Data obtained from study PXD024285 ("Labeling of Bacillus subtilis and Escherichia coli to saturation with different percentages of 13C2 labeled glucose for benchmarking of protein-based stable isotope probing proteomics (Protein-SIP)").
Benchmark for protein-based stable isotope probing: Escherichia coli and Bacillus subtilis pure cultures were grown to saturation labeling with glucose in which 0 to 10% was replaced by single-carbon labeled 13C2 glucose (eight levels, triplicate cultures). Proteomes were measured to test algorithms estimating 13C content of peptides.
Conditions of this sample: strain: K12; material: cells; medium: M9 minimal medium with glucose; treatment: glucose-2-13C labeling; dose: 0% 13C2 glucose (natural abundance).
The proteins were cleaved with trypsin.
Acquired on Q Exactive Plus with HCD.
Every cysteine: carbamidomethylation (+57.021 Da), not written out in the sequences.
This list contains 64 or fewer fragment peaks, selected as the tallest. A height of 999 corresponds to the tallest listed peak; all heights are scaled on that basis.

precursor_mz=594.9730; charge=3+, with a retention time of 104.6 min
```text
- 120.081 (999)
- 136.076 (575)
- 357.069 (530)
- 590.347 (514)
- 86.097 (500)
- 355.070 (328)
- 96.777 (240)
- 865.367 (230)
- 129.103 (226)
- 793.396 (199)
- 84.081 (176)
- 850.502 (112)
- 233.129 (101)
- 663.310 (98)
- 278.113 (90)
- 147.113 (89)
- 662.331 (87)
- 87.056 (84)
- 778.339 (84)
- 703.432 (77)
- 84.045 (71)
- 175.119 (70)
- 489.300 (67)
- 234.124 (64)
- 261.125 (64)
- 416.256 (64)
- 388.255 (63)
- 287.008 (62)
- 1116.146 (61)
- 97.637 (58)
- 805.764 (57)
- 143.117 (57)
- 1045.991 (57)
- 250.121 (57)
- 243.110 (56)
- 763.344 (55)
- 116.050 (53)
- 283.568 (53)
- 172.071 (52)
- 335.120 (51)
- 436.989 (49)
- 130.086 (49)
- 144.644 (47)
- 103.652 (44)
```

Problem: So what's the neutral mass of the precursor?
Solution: From (m/z − 1.00728) × 3 we get 1781.897 Da.

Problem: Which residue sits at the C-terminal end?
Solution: Lysine, symbol K.

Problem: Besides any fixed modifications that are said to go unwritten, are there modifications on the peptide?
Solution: No, there is none to report.

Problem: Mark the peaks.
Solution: 84.05: imm(E-H2O), 84.08: imm(K-NH3), 86.10: imm(L/I), 87.06: a1, 120.08: imm(F), 129.10: y1-H2O, 130.09: y1-NH3, 136.08: imm(Y), 147.11: y1, 172.07: b2, 243.11: b3, 278.11: internal-NY, 388.26: y4, 489.30: y5, 590.35: y6, 703.43: y7, 850.50: y8

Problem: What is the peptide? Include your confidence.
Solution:
1. NGAGIENYNFITTAGLK | confident

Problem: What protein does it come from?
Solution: Protease 7 (ompT, P58603, Escherichia coli), residues 298 to 314.

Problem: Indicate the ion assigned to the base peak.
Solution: The ion imm(F) gives the peak at m/z 120.081; it corresponds to the immonium ion of phenylalanine.

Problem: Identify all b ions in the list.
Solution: b2 and b3.

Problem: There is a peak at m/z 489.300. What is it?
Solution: The ion observed at m/z 489.300 is y5. It represents the last 5 residues (TAGLK), charge 1+.